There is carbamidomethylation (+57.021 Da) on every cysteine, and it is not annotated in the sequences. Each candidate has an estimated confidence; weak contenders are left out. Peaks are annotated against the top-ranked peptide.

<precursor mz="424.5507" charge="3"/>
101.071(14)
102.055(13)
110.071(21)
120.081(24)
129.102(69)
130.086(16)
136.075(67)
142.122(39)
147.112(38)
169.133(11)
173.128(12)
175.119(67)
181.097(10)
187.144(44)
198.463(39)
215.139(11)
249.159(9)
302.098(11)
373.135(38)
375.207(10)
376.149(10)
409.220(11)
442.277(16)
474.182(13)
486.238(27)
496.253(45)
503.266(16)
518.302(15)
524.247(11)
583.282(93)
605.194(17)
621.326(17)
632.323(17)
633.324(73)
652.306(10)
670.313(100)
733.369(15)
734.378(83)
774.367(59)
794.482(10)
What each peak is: y1 175.119; y3 409.220; y4 496.253; y5 583.282; y6 670.313; b3 375.207; b4 503.266; y6-H2O 652.306; b4-NH3 486.238; immonium Q 101.071; immonium F 120.081
Proposed sequence: M(ox)KVQVSSSSFR (99%)
Mods: oxidation on M1; Chemical formula: C53H90N16O18S; Theoretical neutral mass: 1270.6340 Da; Intensity explained: 34%; Bond coverage: 7 of 10; Observed mass: 1270.630 Da; Stretches of unproven order: M1-V3, S9-F10

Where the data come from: The material is from Schistosoma mansoni. The sample: material: esophageal fragment of adult worm; time: adult, 45 days after mouse infection. Enzymatic digestion was performed using trypsin. Data were collected on Q Exactive HF.